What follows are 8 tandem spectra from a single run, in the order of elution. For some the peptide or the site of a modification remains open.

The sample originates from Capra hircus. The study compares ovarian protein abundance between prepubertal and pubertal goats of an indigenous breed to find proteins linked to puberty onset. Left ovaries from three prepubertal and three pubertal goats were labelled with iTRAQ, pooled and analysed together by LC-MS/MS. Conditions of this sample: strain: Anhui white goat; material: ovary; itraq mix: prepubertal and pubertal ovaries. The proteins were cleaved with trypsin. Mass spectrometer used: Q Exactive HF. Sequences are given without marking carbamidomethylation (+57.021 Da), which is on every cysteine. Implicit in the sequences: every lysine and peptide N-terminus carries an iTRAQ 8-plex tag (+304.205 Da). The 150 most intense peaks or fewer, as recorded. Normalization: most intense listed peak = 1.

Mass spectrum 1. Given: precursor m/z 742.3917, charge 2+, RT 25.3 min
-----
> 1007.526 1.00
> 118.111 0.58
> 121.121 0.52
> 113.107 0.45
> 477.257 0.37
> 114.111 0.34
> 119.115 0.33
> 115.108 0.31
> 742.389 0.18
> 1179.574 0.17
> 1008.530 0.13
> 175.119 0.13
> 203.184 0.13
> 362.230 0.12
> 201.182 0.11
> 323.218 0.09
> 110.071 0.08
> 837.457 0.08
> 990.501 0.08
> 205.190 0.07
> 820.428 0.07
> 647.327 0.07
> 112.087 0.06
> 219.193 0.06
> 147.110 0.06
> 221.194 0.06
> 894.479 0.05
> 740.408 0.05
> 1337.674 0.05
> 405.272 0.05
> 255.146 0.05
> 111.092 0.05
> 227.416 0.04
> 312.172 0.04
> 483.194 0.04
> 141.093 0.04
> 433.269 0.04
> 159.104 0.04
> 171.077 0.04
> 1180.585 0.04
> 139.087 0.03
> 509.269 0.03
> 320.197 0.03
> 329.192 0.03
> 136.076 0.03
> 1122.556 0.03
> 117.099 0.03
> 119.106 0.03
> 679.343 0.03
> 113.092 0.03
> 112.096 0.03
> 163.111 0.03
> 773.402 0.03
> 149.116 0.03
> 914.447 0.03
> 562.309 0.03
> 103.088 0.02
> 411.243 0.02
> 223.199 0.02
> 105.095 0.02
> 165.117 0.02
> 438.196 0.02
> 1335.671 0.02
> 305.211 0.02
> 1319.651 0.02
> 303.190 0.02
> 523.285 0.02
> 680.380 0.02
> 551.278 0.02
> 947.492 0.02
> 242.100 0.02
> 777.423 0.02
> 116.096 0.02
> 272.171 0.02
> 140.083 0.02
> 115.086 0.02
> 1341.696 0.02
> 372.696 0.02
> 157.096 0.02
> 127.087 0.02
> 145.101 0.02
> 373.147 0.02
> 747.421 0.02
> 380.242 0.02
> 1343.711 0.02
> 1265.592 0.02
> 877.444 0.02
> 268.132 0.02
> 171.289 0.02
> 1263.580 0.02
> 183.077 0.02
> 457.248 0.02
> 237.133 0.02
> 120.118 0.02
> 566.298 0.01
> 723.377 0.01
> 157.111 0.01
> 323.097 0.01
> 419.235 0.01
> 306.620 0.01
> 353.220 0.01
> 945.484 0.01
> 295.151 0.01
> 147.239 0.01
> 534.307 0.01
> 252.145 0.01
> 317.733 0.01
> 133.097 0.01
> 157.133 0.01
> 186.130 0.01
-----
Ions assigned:
y1	175.119
y2	272.171
y3	329.192
y4	457.248
y7	740.408
y8	837.457
y8++	419.235
y9	894.479
y10	1007.526
y11	1122.556
b1	362.230
b2	477.257
b4	647.327
b7	914.447
y2-NH3	255.146
y3-NH3	312.172
y7-NH3	723.377
y8-NH3	820.428
y9-NH3	877.444
y10-NH3	990.501
a3	562.309
prec++	742.389
P(+15.99)G internal	171.077
P(+15.99)GPP(+15.99)G internal	438.196
PP(+15.99)GLQ internal	509.269
P(+15.99)GPP(+15.99)GL internal	551.278
R-NH3 immonium	112.087
whole tag	305.211
reporter ion	113.107
reporter ion	114.111
reporter ion	115.108
reporter ion	118.111
reporter ion	119.106
reporter ion	119.115
reporter ion	120.118
reporter ion	121.121
y10 13C	1008.530
Best match: GDP(+15.99)GPP(+15.99)GLQGPR (confidence 75%)

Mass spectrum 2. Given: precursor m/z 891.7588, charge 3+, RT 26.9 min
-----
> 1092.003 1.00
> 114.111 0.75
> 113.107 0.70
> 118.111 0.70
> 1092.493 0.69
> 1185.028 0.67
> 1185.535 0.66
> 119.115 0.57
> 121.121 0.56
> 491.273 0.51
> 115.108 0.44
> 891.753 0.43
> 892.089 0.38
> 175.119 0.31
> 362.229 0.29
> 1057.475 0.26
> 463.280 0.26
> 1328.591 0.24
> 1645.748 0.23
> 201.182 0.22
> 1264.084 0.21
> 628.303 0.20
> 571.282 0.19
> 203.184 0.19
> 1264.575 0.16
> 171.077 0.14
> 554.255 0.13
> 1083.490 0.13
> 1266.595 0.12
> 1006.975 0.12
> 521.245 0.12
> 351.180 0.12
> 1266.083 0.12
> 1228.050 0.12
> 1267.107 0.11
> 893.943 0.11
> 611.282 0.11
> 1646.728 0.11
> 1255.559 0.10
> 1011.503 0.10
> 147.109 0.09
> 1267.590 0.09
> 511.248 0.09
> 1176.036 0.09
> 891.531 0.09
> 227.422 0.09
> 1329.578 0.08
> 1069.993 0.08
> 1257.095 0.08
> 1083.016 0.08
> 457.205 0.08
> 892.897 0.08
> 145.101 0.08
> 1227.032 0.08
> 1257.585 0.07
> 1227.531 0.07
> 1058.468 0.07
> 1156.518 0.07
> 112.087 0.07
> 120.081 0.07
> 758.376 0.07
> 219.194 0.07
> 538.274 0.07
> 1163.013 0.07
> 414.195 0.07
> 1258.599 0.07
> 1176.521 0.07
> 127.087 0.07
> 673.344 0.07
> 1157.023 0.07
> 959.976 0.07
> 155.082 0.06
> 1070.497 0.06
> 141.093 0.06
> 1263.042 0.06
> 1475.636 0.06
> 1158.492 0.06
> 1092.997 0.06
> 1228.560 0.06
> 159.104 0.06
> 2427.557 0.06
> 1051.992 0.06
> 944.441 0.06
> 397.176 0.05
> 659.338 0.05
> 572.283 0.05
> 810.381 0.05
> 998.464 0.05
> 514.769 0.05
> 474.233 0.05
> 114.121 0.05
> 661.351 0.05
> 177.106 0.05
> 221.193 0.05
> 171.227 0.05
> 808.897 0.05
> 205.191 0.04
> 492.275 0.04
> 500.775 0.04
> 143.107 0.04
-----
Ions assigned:
y1	175.119
y4	474.233
y5	571.282
y6	628.303
y9	944.441
y10	1057.475
y13	1328.591
y14	1475.636
y16	1645.748
y20++	1006.975
y22++	1092.003
y23++	1156.518
b1	362.229
b2	491.273
b4	661.351
b8++	514.769
b11++	673.344
b13++	758.376
b14++	808.897
b16++	893.943
b19++	1051.992
y4-NH3	457.205
y5-NH3	554.255
y6-NH3	611.282
y20-NH3++	998.464
y22-H2O++	1083.016
y22-NH3++	1083.490
b8-NH3	1011.503
a2	463.280
prec+++	891.753
GP-CO internal	127.087
GP internal	155.082
P(+15.99)G internal	171.077
P(+15.99)GPGGR internal	538.274
R-NH3 immonium	112.087
reporter ion	113.107
reporter ion	114.111
reporter ion	114.121
reporter ion	115.108
reporter ion	118.111
reporter ion	119.115
reporter ion	121.121
b2 13C	492.275
y5 13C	572.283
prec+++ 13C	892.089
y23++ 13C	1157.023
Best match: GEP(+15.99)GPGGRP(+15.99)GFP(+15.99)GTP(+15.99)GMQGPP(+15.99)GER (confidence 65%)

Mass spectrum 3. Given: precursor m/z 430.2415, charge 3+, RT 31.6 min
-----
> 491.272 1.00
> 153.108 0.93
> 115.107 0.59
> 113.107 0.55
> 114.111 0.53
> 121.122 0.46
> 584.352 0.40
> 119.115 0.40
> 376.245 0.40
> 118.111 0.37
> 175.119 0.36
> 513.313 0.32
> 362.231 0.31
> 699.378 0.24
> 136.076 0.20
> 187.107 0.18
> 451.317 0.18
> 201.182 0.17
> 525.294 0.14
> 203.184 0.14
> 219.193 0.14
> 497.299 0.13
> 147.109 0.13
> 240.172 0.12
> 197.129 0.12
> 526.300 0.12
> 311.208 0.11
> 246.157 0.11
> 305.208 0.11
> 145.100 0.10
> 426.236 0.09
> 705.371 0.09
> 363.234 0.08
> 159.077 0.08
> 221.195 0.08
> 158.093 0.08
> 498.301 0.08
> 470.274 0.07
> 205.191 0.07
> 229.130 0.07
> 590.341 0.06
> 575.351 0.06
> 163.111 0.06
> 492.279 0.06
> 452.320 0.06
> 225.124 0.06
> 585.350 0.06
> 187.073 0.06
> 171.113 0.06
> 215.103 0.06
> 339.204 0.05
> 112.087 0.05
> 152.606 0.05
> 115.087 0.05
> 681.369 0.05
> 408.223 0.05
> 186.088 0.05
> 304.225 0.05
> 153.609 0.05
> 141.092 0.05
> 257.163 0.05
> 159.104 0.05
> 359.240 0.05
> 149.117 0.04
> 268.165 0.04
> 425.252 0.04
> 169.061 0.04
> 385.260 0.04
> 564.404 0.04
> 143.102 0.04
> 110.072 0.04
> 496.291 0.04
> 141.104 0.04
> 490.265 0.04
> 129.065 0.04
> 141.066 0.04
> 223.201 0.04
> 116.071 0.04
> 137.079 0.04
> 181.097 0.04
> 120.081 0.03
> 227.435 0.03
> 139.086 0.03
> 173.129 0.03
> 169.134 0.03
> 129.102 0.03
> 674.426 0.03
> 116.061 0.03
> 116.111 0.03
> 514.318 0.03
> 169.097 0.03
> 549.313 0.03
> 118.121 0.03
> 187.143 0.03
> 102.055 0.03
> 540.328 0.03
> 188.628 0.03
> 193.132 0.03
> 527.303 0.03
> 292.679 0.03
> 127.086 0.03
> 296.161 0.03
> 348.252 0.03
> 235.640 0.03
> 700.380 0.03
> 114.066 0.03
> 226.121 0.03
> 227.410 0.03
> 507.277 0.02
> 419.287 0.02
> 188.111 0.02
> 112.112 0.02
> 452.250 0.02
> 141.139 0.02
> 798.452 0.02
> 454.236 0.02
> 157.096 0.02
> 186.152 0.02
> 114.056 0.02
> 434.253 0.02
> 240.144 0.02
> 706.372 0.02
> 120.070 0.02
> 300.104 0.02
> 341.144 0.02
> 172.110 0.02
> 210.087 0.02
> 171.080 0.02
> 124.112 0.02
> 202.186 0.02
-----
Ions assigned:
y1	175.119
y2	246.157
y3	359.240
y5	513.313
y5++	257.163
y6	584.352
y6++	292.679
y7	699.378
y8	798.452
b1	376.245
b2	491.272
b3	590.341
b4	705.371
y1-NH3	158.093
y2-NH3	229.130
y4-NH3	425.252
y5-NH3	496.291
y7-H2O	681.369
a1	348.252
AAT(-18.01) internal	226.121
AT(-18.01)L internal	268.165
AAT(-18.01)L internal	339.204
DAAT(-18.01) internal	341.144
R-NH3 immonium	112.087
reporter ion	113.107
reporter ion	114.111
reporter ion	115.107
reporter ion	116.111
reporter ion	118.111
reporter ion	118.121
reporter ion	119.115
reporter ion	121.122
b2 13C	492.279
y5 13C	514.318
y6 13C	585.350
y7 13C	700.380
b4 13C	706.372
Best match: ADVDAAT(-18.01)LAR (confidence 90%)
Precursor mass error: -4.9 ppm
Cleavages seen: 8 of 9
Order not fixed by the main ion series: A6-T7

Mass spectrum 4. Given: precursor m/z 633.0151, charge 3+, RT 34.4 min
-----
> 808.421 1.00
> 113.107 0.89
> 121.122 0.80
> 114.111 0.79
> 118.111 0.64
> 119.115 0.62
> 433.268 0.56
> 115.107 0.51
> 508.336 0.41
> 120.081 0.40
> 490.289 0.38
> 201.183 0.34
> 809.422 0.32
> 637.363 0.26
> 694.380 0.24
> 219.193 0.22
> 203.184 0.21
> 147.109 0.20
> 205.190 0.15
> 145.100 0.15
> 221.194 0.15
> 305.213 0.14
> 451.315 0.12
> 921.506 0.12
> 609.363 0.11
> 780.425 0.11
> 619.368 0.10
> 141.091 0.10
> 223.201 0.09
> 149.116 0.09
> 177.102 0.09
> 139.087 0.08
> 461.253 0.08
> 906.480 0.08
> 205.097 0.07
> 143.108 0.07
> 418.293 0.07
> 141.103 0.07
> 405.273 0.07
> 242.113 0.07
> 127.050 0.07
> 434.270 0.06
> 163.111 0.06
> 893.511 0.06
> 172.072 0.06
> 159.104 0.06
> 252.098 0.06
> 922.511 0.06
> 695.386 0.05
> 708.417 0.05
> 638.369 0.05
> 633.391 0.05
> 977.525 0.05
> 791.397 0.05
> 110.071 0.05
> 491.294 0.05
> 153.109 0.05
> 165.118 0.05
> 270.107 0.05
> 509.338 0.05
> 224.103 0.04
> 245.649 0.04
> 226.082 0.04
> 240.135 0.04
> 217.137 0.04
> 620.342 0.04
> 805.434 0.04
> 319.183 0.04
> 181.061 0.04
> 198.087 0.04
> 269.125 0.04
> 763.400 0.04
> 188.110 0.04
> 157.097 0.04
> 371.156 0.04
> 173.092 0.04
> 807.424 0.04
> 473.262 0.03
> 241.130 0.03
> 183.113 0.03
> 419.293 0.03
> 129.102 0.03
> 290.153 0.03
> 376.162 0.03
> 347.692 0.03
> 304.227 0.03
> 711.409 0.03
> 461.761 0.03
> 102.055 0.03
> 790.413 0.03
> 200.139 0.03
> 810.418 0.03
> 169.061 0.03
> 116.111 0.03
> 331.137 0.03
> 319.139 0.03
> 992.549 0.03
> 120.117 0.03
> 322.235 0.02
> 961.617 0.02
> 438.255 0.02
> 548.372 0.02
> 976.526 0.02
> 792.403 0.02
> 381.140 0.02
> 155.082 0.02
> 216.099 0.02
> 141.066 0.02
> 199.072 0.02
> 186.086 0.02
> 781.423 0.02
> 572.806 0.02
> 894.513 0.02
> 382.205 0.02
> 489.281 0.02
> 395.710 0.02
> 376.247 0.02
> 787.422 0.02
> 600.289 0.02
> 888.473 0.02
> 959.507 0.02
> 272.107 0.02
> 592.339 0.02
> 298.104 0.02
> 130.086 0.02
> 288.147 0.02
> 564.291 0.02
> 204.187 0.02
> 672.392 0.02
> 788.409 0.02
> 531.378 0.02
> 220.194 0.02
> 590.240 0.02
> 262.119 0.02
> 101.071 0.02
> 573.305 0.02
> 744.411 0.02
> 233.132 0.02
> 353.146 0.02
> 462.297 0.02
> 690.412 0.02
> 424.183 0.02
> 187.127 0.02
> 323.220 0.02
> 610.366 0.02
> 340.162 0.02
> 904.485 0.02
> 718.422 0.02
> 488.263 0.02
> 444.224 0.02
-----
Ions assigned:
y1	451.315
y2	508.336
y4	708.417
y7	976.526
b1	433.268
b2	490.289
b3	637.363
b4	694.380
b5	808.421
b6	921.506
b7	992.549
y3-H2O	619.368
y4-H2O	690.412
y5-NH3	805.434
y6-NH3	888.473
y7-NH3	959.507
b2-NH3	473.262
b5-H2O	790.413
b5-NH3	791.397
b6-NH3	904.485
a1	405.273
a2	462.297
a3	609.363
a5	780.425
a6	893.511
AT(-18.01) internal	155.082
GN internal	172.072
GF-CO internal	177.102
NA internal	186.086
T(-18.01)N internal	198.087
GF internal	205.097
GFG internal	262.119
AT(-18.01)N internal	269.125
FGN internal	319.139
AT(-18.01)NA internal	340.162
GFGN internal	376.162
NIAT(-18.01) internal	382.205
Q immonium	101.071
E immonium	102.055
whole tag	305.213
reporter ion	113.107
reporter ion	114.111
reporter ion	115.107
reporter ion	116.111
reporter ion	118.111
reporter ion	119.115
reporter ion	120.117
reporter ion	121.122
b1 13C	434.270
b2 13C	491.294
y2 13C	509.338
a3 13C	610.366
b3 13C	638.369
b4 13C	695.386
a5 13C	781.423
b5-NH3 13C	792.403
b5 13C	809.422
b5 13C2	810.418
a6 13C	894.513
b6 13C	922.511
Best match: QGFGNIAT(-18.01)NAEGK (confidence 85%)
Precursor mass error: -4.2 ppm
Cleavages seen: 10 of 12
Protein: Fibrinogen beta chain (FGB, A0A452ENA3)
Order not fixed by the main ion series: T8-N9, A10-E11

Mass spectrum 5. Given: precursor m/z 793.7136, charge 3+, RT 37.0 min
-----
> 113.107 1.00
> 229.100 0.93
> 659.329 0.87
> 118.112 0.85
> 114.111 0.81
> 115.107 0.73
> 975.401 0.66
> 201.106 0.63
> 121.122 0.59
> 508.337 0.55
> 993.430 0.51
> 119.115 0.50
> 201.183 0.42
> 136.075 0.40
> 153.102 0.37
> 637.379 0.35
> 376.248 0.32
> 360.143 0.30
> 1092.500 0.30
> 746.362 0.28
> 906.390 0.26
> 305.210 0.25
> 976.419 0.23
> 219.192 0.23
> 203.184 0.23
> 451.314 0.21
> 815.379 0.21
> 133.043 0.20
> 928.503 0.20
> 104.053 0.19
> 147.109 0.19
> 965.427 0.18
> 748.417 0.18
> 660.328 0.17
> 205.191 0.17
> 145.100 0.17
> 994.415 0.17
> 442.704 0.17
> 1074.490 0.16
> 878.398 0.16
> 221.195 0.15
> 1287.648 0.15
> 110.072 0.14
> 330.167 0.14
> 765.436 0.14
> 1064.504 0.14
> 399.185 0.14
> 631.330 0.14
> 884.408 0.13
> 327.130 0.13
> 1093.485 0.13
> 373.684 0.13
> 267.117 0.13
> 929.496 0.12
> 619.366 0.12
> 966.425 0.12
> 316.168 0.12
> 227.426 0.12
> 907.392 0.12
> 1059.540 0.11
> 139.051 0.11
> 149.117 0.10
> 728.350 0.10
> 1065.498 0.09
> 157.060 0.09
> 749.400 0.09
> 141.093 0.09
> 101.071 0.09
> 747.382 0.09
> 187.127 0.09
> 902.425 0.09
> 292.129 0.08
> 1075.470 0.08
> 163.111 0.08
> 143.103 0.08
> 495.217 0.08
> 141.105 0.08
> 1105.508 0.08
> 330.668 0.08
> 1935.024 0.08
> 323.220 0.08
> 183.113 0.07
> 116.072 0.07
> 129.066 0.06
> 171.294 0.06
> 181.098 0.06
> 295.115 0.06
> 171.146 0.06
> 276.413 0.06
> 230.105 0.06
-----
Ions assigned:
y1	451.314
y2	508.337
y3	637.379
y4	765.436
y5	928.503
y6	1059.540
y8	1287.648
b1	376.248
b4	659.329
b5	746.362
b6	906.390
b7	993.430
b8	1092.500
y3-H2O	619.366
y4-NH3	748.417
b5-H2O	728.350
b7-H2O	975.401
b8-H2O	1074.490
a4	631.330
a6	878.398
a7	965.427
PM-CO internal	201.106
PM internal	229.100
YQ internal	292.129
PMM internal	360.143
Q immonium	101.071
M immonium	104.053
C(cam) immonium	133.043
Y immonium	136.075
whole tag	305.210
reporter ion	113.107
reporter ion	114.111
reporter ion	115.107
reporter ion	118.112
reporter ion	119.115
reporter ion	121.122
PM internal 13C	230.105
b4 13C	660.328
b6 13C	907.392
a7 13C	966.425
Best match: AD(-18.01)GESCSVPMMYQEGK (confidence 60%); else ADGE(-18.01)SCSVPMMYQEGK (confidence 30%)
The site of the modification is ambiguous.
Protein: Antithrombin-III (SERPINC1, A0A452E4U5)

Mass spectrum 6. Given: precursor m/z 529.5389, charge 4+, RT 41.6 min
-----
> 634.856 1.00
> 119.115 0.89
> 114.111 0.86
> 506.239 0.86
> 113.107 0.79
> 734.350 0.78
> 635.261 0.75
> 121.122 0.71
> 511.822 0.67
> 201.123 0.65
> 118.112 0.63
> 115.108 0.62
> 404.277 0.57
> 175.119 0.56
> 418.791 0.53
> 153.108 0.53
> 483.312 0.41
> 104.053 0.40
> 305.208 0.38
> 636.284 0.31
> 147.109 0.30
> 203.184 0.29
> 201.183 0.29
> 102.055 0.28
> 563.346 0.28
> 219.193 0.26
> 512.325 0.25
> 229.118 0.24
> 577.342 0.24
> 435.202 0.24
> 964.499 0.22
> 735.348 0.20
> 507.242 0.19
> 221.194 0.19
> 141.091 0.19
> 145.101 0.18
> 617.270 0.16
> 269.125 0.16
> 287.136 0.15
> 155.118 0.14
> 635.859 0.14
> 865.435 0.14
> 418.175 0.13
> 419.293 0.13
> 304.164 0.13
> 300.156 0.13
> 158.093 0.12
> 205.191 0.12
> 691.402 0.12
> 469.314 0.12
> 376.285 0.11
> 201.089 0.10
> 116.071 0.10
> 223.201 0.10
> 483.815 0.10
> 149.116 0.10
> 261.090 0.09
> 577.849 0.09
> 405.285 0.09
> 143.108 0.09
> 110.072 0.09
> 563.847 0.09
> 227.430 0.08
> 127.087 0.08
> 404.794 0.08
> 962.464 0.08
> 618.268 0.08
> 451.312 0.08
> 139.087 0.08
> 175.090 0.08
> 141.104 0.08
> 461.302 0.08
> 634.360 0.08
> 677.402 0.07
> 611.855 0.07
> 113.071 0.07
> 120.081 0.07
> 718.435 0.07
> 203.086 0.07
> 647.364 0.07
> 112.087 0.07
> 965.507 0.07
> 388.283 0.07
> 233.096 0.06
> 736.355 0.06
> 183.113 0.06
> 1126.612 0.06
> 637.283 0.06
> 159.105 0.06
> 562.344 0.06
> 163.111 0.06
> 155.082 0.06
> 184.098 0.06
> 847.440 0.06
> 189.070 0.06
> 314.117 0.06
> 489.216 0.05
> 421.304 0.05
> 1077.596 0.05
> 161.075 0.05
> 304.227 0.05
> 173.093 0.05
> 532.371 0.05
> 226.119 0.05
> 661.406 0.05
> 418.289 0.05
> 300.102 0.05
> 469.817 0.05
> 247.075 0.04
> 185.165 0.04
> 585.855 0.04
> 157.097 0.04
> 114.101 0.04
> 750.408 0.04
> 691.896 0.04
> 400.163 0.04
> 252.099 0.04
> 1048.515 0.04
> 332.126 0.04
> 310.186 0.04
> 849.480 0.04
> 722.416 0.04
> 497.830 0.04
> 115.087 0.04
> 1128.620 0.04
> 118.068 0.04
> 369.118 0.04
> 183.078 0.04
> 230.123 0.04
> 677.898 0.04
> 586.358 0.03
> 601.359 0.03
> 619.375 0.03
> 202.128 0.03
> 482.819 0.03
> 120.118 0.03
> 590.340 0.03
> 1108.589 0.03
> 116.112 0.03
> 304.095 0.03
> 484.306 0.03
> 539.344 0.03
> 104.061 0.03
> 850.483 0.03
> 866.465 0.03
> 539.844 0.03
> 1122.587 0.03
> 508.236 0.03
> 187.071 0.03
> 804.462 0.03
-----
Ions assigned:
y1	175.119
y2	304.164
y3	435.202
y4	506.239
y6	734.350
y7	847.440
y8	962.464
b1	404.277
b2++	418.791
b3++	483.312
b4++	511.822
b5++	577.342
b6++	634.856
b7++	691.402
y1-NH3	158.093
y2-NH3	287.136
y3-NH3	418.175
y4-NH3	489.216
y5-H2O	617.270
a1	376.285
GM-CO internal	161.075
EA-CO internal	173.093
AM-CO internal	175.090
EA-H2O internal	183.078
EG internal	187.071
GM internal	189.070
EA internal	201.089
N(+0.98)I-CO internal	201.123
AM internal	203.086
N(+0.98)I internal	229.118
ME-CO internal	233.096
MN(+0.98) internal	247.075
ME internal	261.090
VEA internal	300.156
GMN(+0.98) internal	304.095
EAM-H2O internal	314.117
EAM internal	332.126
KEG-H2O internal	601.359
KEG internal	619.375
KEGM internal	750.408
E immonium	102.055
M immonium	104.053
R-NH3 immonium	112.087
reporter ion	113.107
reporter ion	114.111
reporter ion	115.108
reporter ion	116.112
reporter ion	118.112
reporter ion	119.115
reporter ion	120.118
reporter ion	121.122
N(+0.98)I-CO internal 13C	202.128
N(+0.98)I internal 13C	230.123
b1 13C	405.285
b2++ 13C	419.293
b3++ 13C	483.815
y4 13C	507.242
b4++ 13C	512.325
b5++ 13C	577.849
y5-H2O 13C	618.268
y6 13C	735.348
y6 13C2	736.355
Best match: VKEGMN(+0.98)IVEAMER (confidence 99%)
Precursor mass error: -2.8 ppm
Cleavages seen: 11 of 12
Order not fixed by the main ion series: V8-E9

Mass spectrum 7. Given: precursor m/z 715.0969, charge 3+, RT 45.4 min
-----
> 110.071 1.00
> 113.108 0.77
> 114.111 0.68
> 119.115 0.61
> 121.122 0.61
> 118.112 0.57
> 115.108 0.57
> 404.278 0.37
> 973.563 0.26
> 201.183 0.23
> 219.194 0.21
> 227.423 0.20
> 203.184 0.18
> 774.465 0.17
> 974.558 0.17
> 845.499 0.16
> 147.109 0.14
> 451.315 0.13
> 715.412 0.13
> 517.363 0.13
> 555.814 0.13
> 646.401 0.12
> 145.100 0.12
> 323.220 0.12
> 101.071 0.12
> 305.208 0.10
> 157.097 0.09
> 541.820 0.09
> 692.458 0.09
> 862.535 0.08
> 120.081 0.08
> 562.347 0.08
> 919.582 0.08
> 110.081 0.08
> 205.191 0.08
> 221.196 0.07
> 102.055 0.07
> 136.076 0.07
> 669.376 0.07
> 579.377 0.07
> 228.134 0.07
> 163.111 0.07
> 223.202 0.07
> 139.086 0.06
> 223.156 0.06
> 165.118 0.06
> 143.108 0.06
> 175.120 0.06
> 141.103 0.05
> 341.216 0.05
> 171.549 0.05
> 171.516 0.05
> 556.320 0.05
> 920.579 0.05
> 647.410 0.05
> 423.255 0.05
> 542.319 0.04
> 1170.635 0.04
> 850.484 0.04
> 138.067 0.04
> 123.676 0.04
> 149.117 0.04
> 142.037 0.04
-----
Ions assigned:
y1	451.315
y2	579.377
y3	692.458
y5	919.582
b1	404.278
b2	517.363
b3	646.401
b4	774.465
b5	845.499
b6	973.563
b7++	555.814
b9++	669.376
y2-NH3	562.347
IN internal	228.134
INL internal	341.216
Q immonium	101.071
E immonium	102.055
H immonium	110.071
whole tag	305.208
reporter ion	113.108
reporter ion	114.111
reporter ion	115.108
reporter ion	118.112
reporter ion	119.115
reporter ion	121.122
b7++ 13C	556.320
b3 13C	647.410
y5 13C	920.579
b6 13C	974.558
Best match: VIEQAQHINLLQK at M+1 (confidence 99%)
Cleavages seen: 12 of 12
Order not fixed by the main ion series: none

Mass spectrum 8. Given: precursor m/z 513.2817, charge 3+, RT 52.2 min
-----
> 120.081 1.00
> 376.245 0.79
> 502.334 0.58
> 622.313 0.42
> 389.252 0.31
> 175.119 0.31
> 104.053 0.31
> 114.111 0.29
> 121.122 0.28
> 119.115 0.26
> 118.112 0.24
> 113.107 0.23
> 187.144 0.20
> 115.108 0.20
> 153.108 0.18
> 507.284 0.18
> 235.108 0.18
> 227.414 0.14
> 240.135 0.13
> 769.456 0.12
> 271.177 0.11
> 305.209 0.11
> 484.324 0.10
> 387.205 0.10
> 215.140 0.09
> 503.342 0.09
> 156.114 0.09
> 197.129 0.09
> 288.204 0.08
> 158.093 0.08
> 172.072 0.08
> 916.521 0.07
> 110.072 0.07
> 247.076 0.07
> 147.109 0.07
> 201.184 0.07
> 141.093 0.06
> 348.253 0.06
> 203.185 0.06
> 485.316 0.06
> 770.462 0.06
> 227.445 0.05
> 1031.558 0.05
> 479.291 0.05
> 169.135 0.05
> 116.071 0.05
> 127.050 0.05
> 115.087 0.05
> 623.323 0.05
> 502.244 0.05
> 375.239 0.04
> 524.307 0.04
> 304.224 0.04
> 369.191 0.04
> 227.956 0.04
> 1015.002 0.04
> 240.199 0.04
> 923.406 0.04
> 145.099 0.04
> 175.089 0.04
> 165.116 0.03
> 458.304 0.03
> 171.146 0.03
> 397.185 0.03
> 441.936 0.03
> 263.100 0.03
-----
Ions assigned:
y1	175.119
y2	288.204
y3	389.252
y4	502.334
y7	769.456
y8	916.521
y9	1031.558
b1	376.245
b2	507.284
b3	622.313
b6	923.406
y1-NH3	158.093
y2-NH3	271.177
y4-H2O	484.324
y4-NH3	485.316
a1	348.253
a2	479.291
LT-CO internal	187.144
LT-H2O internal	197.129
LT internal	215.140
MD internal	247.076
M immonium	104.053
reporter ion	113.107
reporter ion	114.111
reporter ion	115.108
reporter ion	118.112
reporter ion	119.115
reporter ion	121.122
y4 13C	503.342
y7 13C	770.462
Best match: AMDFN(-17.03)GILTIR (confidence 70%)